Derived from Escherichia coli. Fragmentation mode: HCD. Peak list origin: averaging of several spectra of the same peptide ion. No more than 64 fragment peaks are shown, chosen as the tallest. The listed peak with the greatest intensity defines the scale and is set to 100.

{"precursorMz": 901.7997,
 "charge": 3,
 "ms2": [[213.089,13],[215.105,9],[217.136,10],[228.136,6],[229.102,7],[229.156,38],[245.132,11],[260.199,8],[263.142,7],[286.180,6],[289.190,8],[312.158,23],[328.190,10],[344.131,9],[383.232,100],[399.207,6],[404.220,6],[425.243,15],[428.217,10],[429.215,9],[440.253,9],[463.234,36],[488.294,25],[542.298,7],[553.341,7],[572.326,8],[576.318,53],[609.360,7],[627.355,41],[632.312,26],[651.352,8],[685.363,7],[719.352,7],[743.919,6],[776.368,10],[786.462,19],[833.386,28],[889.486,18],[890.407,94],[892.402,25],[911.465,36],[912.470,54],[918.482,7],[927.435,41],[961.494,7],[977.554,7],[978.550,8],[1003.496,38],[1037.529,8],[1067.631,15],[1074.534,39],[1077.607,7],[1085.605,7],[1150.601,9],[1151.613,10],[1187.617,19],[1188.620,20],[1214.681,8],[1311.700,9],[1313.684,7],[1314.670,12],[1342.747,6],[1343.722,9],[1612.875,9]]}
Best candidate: KGAELANSFKPD[+45.9877]VIIALGGGSPMDAAK
Match probability: 90%
Modified residues: methylthio (MMTS) blocking on D12
Molecular formula: C118H195N31O37S2
From protein: Bifunctional aldehyde-alcohol dehydrogenase AdhE (adhE, P0A9Q7)
Residues the ladder does not order: K1-F9, K10-P11, D12-I14, P22-M23, A25-K27
Annotated peaks: 289.190 y3, 404.220 y4, 632.312 y6, 719.352 y7, 776.368 y8, 833.386 y9, 890.407 y10, 1003.496 y11, 1074.534 y12, 1187.617 y13, 918.482 b9, 572.326 b11(2+), 1150.601 b23(2+), 1612.875 b15-17, 228.136 int LGG, 344.131 int PMD, 428.217 int ELAN, 1188.620 y13 isotope